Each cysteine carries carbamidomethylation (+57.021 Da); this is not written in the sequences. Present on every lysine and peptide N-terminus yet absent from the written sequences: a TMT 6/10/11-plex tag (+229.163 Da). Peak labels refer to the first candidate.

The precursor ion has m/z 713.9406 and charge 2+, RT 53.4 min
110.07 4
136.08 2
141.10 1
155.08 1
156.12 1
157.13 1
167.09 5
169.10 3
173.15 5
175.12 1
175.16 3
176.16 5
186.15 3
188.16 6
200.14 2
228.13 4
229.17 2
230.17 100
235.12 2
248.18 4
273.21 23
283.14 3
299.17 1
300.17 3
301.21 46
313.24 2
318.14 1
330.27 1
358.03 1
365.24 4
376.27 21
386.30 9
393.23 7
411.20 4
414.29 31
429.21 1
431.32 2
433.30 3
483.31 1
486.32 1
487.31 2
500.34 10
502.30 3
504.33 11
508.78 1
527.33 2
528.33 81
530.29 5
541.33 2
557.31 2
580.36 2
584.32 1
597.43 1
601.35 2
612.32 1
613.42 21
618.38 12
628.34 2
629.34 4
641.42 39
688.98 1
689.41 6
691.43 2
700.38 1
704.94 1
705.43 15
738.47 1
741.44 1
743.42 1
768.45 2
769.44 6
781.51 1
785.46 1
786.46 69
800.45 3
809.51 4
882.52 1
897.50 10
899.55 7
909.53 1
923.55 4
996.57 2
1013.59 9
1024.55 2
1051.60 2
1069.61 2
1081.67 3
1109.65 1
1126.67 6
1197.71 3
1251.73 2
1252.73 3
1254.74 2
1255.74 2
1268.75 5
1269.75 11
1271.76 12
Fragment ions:
376.27  y1+
504.33  y2+
618.38  y3+
689.41  y4+
786.46  y5+
899.55  y6+
1013.59  y7+
1126.67  y8+
301.21  b1+
414.29  b2+
528.33  b3+
641.42  b4+
738.47  b5+
809.51  b6+
923.55  b7+
1051.60  b8+
486.32  y2-H2O+
487.31  y2-NH3+
601.35  y3-NH3+
769.44  y5-NH3+
882.52  y6-NH3+
996.57  y7-NH3+
1109.65  y8-NH3+
273.21  a1+
386.30  a2+
500.34  a3+
613.42  a4+
781.51  a6+
704.94  precursor-H2O++
705.43  precursor-NH3++
141.10  internal PA-CO
169.10  internal PA
200.14  internal LN-CO
228.13  internal LN
283.14  internal PAN
411.20  internal PANQ
230.17  tag ion
Rank 1: ALNLPANQK (99%)
Backbone bonds with an ion: 8 of 8 | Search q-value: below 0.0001 | Source protein: WD repeat and HMG-box DNA-binding protein 1 (Wdhd1, P59328) | Neutral mass: 1425.867 Da | Residues the ladder does not order: none

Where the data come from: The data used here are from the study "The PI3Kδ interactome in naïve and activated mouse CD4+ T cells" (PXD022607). The sample was prepared from Mus musculus. The sample: material: CD4+ T cell blasts; extract: streptavidin affinity purification; mixed: p110δ-AviTag vs control pull-down, unstimulated vs TCR-stimulated. Digestion enzyme: trypsin. The instrument in this experiment was Q Exactive Plus; ions were fragmented by HCD.